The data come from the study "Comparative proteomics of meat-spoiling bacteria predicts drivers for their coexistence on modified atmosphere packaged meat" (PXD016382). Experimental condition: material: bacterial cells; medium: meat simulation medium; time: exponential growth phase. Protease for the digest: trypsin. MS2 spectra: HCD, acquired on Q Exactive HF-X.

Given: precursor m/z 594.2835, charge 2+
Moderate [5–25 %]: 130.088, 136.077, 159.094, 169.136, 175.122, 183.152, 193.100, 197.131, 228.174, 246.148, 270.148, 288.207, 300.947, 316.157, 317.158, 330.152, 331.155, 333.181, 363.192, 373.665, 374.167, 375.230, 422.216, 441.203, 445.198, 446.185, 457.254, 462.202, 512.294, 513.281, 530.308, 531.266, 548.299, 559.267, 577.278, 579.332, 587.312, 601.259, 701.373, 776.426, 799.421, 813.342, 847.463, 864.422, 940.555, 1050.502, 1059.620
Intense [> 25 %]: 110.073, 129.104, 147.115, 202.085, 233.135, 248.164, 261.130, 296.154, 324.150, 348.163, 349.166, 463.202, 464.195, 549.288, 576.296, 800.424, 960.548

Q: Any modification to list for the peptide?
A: Modifications to report: none.

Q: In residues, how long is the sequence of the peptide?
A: Its length is 9 residues.

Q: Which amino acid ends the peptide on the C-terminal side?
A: Lysine, i.e. K.

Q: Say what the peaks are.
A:
immonium H 110.073
y_1-H2O 129.104
y_1-NH3 130.088
immonium Y 136.077
y_1 147.115
immonium W 159.094
a_2 296.154
b_2 324.150
y_3 375.230
internal PDLD 441.203
internal WYN 464.195
y_5 587.312
b_4 601.259
b_6 813.342
y_7 864.422
y_8 1050.502

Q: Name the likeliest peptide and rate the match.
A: HWYNPDLDK
Estimated probability: 0.99
Likely also present: KVLANLSVDTK [z=2] - b_2 228.174, y_2 248.164, y_3 363.192, y_7 776.426, y_8 847.463, b_9 940.555, y_9 960.548, y_10 1059.620